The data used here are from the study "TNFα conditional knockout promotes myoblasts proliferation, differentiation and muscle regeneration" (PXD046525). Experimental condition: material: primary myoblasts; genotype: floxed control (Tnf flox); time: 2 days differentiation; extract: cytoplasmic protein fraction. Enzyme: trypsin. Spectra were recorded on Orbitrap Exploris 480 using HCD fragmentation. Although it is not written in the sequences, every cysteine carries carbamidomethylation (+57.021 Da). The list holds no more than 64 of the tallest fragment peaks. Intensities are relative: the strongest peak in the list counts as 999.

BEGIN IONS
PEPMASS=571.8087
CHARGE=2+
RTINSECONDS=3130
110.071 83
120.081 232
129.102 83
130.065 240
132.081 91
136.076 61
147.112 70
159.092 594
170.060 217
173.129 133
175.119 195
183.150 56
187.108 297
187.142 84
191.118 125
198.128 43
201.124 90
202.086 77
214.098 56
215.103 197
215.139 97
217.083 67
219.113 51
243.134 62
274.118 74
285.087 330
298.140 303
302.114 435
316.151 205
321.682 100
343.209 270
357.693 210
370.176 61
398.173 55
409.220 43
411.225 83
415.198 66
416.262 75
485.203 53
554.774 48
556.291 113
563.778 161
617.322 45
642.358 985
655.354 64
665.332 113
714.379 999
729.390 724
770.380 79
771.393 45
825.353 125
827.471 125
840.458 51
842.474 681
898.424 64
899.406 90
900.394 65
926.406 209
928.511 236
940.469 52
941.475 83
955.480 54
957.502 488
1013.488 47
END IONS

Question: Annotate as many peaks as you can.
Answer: y1 (175.119) | a2 (187.108) | b2 (215.103) | b3-H2O (298.140) | b3 (316.151) | y6 2+ (357.693) | b4-H2O (411.225) | y5 (617.322) | y6 (714.379) | y7 (827.471) | y8 (928.511)

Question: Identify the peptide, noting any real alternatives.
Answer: DVTLPLEAER [99%]

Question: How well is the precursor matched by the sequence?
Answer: m/z (calc) = 571.8062; error = +4.3 ppm.

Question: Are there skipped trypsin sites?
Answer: There are none.

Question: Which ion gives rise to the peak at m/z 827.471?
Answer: m/z 827.471 = y7; the last 7 residues (LPLEAER), charge 1+.